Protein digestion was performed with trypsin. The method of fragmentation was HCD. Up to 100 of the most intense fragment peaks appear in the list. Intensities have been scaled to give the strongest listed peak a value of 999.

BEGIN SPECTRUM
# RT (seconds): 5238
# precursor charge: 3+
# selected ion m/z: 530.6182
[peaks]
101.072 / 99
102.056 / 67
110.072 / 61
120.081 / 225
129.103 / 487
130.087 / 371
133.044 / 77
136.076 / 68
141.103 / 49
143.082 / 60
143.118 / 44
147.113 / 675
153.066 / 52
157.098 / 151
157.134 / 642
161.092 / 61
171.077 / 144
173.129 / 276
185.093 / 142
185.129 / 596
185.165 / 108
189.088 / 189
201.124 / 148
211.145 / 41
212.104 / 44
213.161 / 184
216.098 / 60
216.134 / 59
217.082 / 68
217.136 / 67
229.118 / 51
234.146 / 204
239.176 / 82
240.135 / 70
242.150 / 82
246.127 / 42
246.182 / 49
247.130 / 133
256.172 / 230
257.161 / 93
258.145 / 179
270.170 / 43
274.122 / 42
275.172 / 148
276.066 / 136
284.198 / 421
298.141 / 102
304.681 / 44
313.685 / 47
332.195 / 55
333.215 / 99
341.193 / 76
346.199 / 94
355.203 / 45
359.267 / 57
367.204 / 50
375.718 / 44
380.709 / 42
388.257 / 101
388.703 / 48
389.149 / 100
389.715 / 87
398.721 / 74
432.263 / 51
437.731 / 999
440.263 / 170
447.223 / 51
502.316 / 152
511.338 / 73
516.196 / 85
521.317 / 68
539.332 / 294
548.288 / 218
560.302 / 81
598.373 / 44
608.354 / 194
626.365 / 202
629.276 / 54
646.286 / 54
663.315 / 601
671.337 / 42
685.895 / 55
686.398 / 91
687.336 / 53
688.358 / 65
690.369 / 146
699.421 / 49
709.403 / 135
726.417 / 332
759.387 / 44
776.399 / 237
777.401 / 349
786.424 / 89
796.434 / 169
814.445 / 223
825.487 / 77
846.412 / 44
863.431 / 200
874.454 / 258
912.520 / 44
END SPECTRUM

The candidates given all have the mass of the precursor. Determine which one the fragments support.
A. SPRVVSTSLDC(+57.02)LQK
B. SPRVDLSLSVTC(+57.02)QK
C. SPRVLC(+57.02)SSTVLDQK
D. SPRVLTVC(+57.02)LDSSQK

A.

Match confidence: 99%
Marked peaks: y1 (147.11), y2 (275.17), y3 (388.26), y4 (548.29), y5 (663.32), y6 (776.40), y6(2+) (388.70), y7 (863.43), b2 (185.09), b3 (341.19), b4 (440.26), b5 (539.33), b5(2+) (270.17), b6 (626.37), b6(2+) (313.69), b8 (814.45), y1-H2O (129.10), y1-NH3 (130.09), y2-H2O (257.16), y2-NH3 (258.15), y5-NH3 (646.29), y7-NH3 (846.41), b5-H2O (521.32), b6-H2O (608.35), b6-H2O(2+) (304.68), b7-H2O (709.40), b7-H2O(2+) (355.20), b8-H2O (796.43), b8-H2O(2+) (398.72), a2 (157.10), a5 (511.34), a6 (598.37), internal LDC(+57.02) (389.15), imm Q (101.07), imm C(cam) (133.04)